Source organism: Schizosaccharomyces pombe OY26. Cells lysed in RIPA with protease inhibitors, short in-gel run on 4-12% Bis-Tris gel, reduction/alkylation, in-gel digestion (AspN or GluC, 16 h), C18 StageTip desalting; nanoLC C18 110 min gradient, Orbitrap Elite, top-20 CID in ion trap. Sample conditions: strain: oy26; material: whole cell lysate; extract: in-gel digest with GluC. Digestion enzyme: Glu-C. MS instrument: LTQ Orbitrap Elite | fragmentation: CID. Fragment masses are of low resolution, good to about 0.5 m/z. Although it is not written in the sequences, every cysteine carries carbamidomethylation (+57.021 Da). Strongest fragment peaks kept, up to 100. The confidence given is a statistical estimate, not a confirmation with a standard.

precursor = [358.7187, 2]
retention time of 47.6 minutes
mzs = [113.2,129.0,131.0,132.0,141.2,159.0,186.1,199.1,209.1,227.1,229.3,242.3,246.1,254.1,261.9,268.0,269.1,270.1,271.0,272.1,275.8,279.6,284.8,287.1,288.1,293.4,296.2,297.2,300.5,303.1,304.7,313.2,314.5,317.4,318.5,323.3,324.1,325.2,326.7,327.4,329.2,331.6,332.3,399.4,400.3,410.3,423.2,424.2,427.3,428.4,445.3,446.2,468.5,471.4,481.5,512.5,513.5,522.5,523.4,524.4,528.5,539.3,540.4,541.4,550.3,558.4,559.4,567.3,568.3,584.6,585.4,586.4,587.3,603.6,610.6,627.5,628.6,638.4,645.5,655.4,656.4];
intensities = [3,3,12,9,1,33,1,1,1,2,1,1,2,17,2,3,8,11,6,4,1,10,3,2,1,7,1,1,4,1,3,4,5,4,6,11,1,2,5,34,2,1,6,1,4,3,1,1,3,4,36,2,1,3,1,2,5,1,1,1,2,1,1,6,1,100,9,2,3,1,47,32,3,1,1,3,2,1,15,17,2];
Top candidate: ASIKANL
Match confidence: 99%
Could also be: -
Mods: none
Error: +0.0 ppm
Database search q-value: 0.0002
Organism: Schizosaccharomyces pombe
Order taken from the database: none
Matched peaks:
mz,ion
131.0,a2
159.0,b2
254.1,b3-H2O
279.6,y5^2
317.4,y3
323.3,y6^2
400.3,b4
427.3,y4-H2O
428.4,y4-NH3
445.3,y4
446.2,y4 13C
471.4,b5
541.4,y5-NH3
558.4,y5
559.4,y5 13C
567.3,b6-H2O
568.3,b6-NH3
585.4,b6
627.5,y6-H2O
628.6,y6-H2O 13C
645.5,y6